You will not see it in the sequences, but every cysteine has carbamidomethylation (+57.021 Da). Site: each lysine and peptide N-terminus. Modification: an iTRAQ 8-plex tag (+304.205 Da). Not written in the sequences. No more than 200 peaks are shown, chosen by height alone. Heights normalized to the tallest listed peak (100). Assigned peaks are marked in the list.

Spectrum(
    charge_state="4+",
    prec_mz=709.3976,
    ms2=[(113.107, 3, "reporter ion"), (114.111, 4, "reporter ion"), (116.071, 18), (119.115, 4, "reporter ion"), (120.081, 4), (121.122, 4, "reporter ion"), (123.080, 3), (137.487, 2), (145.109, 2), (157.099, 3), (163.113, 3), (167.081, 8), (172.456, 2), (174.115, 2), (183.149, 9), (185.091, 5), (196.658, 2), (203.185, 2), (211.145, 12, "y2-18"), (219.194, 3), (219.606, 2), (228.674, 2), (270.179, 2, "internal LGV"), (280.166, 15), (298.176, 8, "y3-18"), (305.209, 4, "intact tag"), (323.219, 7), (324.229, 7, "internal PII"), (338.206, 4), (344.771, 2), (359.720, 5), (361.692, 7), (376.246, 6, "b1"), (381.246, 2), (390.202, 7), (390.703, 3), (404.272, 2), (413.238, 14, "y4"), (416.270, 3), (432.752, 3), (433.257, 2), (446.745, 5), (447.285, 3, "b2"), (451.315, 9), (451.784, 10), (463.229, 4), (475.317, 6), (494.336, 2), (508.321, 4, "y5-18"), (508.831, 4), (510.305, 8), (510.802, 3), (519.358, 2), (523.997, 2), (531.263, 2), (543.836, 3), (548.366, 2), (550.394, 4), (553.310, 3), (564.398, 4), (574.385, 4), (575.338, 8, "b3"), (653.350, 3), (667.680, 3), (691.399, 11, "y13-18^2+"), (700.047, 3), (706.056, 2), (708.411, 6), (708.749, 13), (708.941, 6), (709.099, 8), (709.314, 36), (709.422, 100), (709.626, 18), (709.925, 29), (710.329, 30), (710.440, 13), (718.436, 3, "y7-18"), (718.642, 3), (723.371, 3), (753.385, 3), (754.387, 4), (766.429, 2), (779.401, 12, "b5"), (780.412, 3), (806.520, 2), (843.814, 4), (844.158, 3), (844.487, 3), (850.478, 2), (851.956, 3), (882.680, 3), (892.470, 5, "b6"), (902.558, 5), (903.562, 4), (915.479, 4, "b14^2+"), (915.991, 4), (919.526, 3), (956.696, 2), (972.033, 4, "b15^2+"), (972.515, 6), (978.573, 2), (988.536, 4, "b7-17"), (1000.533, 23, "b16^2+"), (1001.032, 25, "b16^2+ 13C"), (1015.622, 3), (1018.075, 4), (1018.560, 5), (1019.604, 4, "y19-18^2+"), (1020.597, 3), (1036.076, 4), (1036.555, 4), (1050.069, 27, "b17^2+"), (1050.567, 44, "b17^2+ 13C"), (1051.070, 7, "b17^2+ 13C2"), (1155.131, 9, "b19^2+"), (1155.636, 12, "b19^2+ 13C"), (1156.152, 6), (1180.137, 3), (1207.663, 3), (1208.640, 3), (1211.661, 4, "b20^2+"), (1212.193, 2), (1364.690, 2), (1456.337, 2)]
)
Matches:
- AAQM(ox)GILALM(ox)VHEQLGVPIIPSLP 90%
Monoisotopic mass: 2833.5752 Da; Explained intensity: 32%; Backbone bonds with an ion: 11 of 23; Source protein: Uncharacterized protein (PTTT1_LOCUS15334, A0A8J9T9Z0); Location: 134-157; Protein's organism: Phaeodactylum tricornutum; Residues the ladder does not order: M4-G5, L7-Q14, P18-I19, P21-P24

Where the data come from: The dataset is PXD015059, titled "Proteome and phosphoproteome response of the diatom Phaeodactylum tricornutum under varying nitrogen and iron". The sample is from Phaeodactylum tricornutum. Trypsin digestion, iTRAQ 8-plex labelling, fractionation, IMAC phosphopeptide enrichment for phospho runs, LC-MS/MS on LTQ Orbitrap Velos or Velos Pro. Recorded for this sample: material: cells. Enzyme used for proteolysis: trypsin. The peptides were measured on LTQ Orbitrap Velos.